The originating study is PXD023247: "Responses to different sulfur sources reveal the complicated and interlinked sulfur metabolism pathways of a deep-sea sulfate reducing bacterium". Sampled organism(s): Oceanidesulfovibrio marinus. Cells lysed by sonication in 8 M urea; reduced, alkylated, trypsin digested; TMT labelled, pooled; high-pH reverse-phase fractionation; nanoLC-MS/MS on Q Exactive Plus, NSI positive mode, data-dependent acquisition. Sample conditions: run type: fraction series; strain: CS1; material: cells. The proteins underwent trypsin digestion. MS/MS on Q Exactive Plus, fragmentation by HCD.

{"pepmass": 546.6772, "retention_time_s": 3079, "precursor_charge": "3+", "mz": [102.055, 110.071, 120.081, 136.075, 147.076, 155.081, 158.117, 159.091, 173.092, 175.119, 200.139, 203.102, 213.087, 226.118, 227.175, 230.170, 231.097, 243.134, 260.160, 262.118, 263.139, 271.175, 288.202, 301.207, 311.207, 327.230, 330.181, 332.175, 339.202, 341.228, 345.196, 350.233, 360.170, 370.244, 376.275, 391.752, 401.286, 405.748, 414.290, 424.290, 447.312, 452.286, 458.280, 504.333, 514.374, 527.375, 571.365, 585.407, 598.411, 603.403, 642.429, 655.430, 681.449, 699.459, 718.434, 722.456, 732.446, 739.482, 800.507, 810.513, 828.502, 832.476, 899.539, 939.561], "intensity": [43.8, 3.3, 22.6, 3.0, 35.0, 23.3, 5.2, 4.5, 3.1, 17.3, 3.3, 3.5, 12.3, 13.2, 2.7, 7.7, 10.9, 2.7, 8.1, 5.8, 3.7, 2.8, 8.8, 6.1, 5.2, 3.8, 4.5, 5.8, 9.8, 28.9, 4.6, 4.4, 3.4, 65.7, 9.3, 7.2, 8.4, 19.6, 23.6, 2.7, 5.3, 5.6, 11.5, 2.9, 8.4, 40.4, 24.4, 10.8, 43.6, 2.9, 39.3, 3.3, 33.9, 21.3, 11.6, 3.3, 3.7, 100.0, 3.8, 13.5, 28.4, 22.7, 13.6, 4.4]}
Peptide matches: {"[TMT6plex]-ALLATEAPGALILR": "very strong, 99%"}
Modifications: a TMT 6/10/11-plex tag on the N-terminus
Monoisotopic mass: 1637.0079 Da
Precursor error: +1.2 ppm
Intensity explained: 69%
Bonds covered: 13 of 13
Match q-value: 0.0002
From protein: dTDP-4-dehydrorhamnose reductase (rfbD, A0A6P1ZIN2)
Residues whose order the peaks leave open: none
Peak identities: 739.482 y7+, 370.244 y7++, 102.055 E immonium, 598.411 b4+, 527.375 b3+, 642.429 y6+, 681.449 b5-H2O+, 828.502 b6+, 414.290 b2+, 155.081 internal PG, 699.459 b5+, 175.119 y1+, 899.539 b7+, 810.513 y8+, 226.118 internal APG, 213.087 internal TE-H2O, 231.097 internal TE, 585.407 y5+, 339.202 internal PGAL, 288.202 y2+, 401.286 y3+, 514.374 y4+, 230.170 whole tag, 301.207 b1+, 452.286 internal PGALI, 939.561 y9+, 800.507 a6+, 203.102 internal TE-CO, 722.456 y7-NH3+, 173.092 internal AT, 271.175 y2-NH3+, 227.175 internal LL